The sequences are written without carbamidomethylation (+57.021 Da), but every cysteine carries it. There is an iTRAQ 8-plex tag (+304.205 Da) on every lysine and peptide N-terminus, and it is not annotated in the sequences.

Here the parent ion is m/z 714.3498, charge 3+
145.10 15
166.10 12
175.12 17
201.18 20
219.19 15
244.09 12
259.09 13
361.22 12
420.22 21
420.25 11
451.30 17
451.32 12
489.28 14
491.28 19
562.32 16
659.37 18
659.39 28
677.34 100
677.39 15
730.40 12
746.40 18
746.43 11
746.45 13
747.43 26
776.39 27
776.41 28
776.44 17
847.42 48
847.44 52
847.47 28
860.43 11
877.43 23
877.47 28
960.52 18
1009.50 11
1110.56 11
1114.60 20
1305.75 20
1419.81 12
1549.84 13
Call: DAADVAIATMMSGIQVSR at M+1 (0.70)
Measured neutral mass: 2140.028 Da (M+1 peak)
Labelled peaks: b4 = 677.34 | b6 = 847.44 | y6 = 659.39 | b5 = 776.41 | y8 = 877.47 | y7 M+1 = 747.43 | b9-H2O = 1114.60 | b2 = 491.28 | b7 = 960.52 | y1 = 175.12 | b3 = 562.32 | y4 = 489.28 | y3 = 361.22 | y8-NH3 = 860.43 | y7 = 746.43 | b1 = 420.25

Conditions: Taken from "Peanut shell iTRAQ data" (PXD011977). Species sampled: Arachis hypogaea. Recorded for this sample: run type: fraction series; material: shell; extract: high-pH reversed-phase peptide fraction; itraq channels: mixed treatment conditions. Proteins were digested with trypsin. Data were collected on TripleTOF 5600.